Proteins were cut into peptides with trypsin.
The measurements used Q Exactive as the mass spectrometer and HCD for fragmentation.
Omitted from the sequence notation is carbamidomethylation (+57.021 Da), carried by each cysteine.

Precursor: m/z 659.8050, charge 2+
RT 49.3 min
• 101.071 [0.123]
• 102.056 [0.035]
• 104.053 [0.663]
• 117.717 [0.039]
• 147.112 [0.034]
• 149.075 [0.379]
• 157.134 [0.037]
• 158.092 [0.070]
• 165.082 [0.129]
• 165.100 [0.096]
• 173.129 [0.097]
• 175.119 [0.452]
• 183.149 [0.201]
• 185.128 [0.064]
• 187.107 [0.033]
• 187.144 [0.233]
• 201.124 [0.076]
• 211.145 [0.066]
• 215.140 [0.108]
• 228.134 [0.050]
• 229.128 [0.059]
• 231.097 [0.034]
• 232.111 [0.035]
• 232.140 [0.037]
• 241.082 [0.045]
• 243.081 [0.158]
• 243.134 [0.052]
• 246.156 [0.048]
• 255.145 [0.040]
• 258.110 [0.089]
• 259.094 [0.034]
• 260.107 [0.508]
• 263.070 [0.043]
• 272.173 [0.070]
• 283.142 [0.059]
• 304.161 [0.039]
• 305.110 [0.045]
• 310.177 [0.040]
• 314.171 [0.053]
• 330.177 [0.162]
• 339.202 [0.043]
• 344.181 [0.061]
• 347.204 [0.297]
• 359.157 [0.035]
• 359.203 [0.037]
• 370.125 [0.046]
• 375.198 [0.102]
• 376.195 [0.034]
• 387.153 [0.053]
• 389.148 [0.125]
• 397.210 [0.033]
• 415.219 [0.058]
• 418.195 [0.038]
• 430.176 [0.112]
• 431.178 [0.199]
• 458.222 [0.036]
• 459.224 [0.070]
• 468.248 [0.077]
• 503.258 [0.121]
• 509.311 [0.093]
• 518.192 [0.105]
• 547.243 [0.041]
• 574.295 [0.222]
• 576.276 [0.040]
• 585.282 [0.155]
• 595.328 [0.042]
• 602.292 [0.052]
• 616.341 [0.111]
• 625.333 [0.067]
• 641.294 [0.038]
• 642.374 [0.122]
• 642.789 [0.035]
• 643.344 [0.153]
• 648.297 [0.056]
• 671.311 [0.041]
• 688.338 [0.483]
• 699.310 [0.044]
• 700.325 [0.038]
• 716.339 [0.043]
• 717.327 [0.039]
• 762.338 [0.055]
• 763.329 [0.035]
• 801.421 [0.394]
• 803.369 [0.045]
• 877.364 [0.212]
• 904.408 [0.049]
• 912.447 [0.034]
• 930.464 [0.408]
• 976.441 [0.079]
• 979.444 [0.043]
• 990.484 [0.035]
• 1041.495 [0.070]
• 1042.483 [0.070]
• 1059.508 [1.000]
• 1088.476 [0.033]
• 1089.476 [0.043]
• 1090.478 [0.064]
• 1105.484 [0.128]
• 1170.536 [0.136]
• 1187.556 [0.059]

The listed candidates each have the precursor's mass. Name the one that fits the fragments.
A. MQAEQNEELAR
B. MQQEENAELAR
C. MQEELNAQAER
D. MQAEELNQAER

MQEELNAQAER (C). Counting the matched b and y ions gives 5 for A, 5 for B, 13 for C and 7 for D.

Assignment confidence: 99%
Ions assigned:
101.071	Q immonium
102.056	E immonium
104.053	M immonium
158.092	y1-NH3
175.119	y1
228.134	int(LN)
231.097	int(EE-CO)
232.111	a2
241.082	int(EE-H2O)
243.081	b2-NH3
243.134	int(EL)
258.110	int(QE)
259.094	int(EE)
260.107	b2
304.161	y2
375.198	y3
387.153	int(QEE)
389.148	b3
503.258	y4
518.192	b4
574.295	y5
585.282	y10-H2O++
671.311	y6-NH3
688.338	y6
801.421	y7
912.447	y8-H2O
930.464	y8
1041.495	y9-H2O
1042.483	y9-NH3
1059.508	y9
1170.536	y10-NH3
1187.556	y10
Probable second peptide in the scan: TIEVDNTDAEGR [z=2] - b2 215.140, y2 232.140, b3 344.181, y6 648.297, y7 762.338, y8 877.364, b10 1088.476